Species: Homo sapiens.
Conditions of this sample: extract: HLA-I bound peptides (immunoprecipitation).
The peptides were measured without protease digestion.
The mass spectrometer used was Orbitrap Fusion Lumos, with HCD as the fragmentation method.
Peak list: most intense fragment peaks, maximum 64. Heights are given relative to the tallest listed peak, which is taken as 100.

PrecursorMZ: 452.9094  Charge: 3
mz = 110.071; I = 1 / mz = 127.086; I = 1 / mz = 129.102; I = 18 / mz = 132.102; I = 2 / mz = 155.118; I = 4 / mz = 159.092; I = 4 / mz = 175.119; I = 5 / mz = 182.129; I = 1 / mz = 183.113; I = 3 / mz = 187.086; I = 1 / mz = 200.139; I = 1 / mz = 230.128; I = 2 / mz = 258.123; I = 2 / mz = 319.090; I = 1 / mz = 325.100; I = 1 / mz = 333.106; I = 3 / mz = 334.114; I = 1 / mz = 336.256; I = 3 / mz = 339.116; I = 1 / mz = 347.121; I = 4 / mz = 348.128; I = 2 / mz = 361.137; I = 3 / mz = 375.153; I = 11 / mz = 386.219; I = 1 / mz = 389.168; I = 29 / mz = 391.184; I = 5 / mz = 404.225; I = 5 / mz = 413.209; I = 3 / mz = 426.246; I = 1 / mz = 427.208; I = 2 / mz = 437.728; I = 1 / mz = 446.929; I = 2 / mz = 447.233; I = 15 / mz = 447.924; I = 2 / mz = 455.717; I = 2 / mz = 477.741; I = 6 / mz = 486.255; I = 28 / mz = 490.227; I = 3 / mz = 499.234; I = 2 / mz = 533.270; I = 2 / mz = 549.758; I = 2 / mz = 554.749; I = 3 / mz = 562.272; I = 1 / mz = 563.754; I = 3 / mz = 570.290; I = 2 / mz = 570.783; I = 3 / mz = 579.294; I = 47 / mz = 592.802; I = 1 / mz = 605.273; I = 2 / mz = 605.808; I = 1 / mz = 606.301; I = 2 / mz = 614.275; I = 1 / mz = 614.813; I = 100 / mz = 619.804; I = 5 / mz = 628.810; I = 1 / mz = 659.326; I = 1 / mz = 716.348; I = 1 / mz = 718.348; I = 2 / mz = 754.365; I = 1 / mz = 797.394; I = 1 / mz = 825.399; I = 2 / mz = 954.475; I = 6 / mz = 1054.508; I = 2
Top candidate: KAWPRNAETQR
Confidence: secure
Modified residues: none | Molecular formula: C58H93N21O17 | Monoisotopic mass: 1355.7058 Da | Error: +0.4 ppm | Matched intensity: 64% | Cleavages seen: 8 of 10 | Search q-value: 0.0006 | Organism: Homo sapiens | Residues the ladder does not order: N6-A7, T9-Q10
Interpreted peaks:
y10^2	614.813
y9^2	579.294
y8^2	486.255
precursor-17^3	447.233
y8-17^2	477.741
y8-17	954.475
y1	175.119
y3	404.225
W immonium	159.092
b2-17	183.113
y9-17^2	570.783
y6	718.348
y10-17^2	606.301
y9-18^2	570.290
int. AW-28	230.128
y4	533.270
int. AW	258.123
y10-18^2	605.808
b2	200.139
b2-18	182.129
y7^2	437.728
b3	386.219